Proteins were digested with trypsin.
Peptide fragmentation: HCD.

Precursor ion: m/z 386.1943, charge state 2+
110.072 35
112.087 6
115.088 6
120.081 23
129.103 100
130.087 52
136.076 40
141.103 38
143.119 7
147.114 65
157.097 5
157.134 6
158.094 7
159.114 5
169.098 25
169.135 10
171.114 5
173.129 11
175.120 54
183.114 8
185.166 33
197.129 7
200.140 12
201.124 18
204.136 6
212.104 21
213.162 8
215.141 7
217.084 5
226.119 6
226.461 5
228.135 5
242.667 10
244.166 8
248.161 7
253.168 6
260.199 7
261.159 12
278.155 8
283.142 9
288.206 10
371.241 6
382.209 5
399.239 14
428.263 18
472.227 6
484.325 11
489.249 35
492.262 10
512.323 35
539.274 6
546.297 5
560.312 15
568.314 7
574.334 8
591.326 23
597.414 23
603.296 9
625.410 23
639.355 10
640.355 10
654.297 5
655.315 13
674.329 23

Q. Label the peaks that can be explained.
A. y1 +K = 147.11, y2 +M = 278.16, y4 +PN = 489.25, y5 +N = 603.30, y6 +A = 674.33, b2 +PA = 169.10, b3 +N = 283.14, y1-H2O = 129.10, y1-NH3 = 130.09, y4-NH3 = 472.23, a2 = 141.10

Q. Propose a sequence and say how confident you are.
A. PANPNMK (95%)

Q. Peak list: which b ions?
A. b2 and b3.

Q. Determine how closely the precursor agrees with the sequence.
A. The mass error is -0.6 ppm, as the calculated m/z is 386.1945.